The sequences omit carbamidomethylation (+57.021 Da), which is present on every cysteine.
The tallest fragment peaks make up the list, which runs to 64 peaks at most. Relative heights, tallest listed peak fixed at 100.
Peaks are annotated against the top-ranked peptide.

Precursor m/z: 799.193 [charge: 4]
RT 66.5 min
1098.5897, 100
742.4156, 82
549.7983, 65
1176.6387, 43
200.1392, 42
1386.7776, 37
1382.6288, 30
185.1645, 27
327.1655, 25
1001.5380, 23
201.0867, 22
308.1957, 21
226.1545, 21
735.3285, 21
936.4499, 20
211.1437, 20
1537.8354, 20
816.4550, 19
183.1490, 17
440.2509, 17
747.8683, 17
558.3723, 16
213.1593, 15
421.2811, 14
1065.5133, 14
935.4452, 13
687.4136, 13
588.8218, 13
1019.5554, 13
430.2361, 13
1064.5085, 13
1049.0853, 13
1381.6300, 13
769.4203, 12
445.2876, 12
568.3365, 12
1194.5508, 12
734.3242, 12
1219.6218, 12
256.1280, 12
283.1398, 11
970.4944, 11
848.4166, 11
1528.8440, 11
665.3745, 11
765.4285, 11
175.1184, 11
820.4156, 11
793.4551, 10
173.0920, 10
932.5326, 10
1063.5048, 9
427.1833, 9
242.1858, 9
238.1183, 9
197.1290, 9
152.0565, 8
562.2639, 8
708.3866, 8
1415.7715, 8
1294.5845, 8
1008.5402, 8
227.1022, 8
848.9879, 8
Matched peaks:
445.2876: y4
558.3723: y5
687.4136: y6
816.4550: y7
1001.5380: y9
1098.5897: y10
549.7983: y10++
1537.8354: y15
769.4203: y15++
201.0867: b2
793.4551: b8
1019.5554: b10
1219.6218: b12
708.3866: b14++
1528.8440: b15
173.0920: a2
238.1183: int(PSA-H2O)
256.1280: int(PSA)
283.1398: int(PGQ)
327.1655: int(PSAA)
427.1833: int(PEAE)
440.2509: int(PSAAL)
Assignment: AEAKPAPKPEAEPVLKPSAALPGQEELAARK [0.90]
Molecular formula: C142H237N39O44
Monoisotopic mass: 3192.7507 Da
Matched intensity: 39%
Cleavages seen: 13 of 30
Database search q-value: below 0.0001
Stretches of unproven order: A1-E2, A3-K8, P9-E10, A11-E12, P13-V14, P17-L21, G23-Q24, A28-K31

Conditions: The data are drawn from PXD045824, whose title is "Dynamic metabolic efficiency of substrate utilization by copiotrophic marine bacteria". Species listed for the study: Alteromonas macleodii and Ruegeria pomeroyi DSS-3. Sample details: strain: DSS-3; material: cells; medium: glucose + acetate. Digestion was done with trypsin. Which instrument? Orbitrap Fusion.